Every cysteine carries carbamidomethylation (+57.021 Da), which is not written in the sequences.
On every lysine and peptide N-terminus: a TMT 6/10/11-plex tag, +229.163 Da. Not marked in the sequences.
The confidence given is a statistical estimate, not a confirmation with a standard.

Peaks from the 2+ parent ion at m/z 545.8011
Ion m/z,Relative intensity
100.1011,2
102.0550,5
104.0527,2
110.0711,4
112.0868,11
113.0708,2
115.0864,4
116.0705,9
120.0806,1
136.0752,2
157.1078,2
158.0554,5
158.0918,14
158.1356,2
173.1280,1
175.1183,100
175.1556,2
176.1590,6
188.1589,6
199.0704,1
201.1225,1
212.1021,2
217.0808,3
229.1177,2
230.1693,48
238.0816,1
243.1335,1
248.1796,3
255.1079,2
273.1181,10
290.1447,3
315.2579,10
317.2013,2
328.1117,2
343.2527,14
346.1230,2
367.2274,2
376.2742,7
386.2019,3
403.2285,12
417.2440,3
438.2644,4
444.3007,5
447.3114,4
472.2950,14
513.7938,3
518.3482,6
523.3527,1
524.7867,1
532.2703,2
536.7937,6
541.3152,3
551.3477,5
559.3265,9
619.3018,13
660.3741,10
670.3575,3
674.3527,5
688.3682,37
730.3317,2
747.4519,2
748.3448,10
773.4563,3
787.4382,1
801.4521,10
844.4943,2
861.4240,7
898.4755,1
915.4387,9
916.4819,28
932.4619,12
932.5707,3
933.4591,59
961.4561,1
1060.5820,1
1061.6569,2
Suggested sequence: LESELDR
Confidence: 0.99
Molecular formula: C43[13C]4H80N11[15N]O17; Calculated monoisotopic mass: 1089.5869 Da; Mass error: +0.7 ppm; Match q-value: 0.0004; Measured neutral mass: 1089.588 Da; Residues whose order the peaks leave open: none
Fragment annotation:
y1: 175.12
intact tag: 230.17
b4: 688.37
b6: 916.48
y1-NH3: 158.09
b1: 343.25
b2: 472.30
y5: 619.30
y3: 403.23
R-NH3 immonium: 112.09
y2-NH3: 273.12
a1: 315.26
a4: 660.37
y6: 748.34
b5: 801.45
b3: 559.33
p-H2O²⁺: 536.79
E immonium: 102.06
a2: 444.30
y3-NH3: 386.20
a5: 773.46
y2: 290.14
internal-ES: 217.08
b3-H2O: 541.32
b4-H2O: 670.36
y1-H2O: 157.11
y6-H2O: 730.33
internal-LD: 229.12
y4: 532.27
internal-ESE: 346.12
internal-ESE-H2O: 328.11
internal-LD-CO: 201.12
b6-H2O: 898.48
internal-ES-H2O: 199.07
internal-EL: 243.13

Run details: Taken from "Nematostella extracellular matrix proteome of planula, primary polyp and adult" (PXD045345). Sample origin: Nematostella vectensis. Peptides were produced with trypsin as the protease. Instrument: Q Exactive.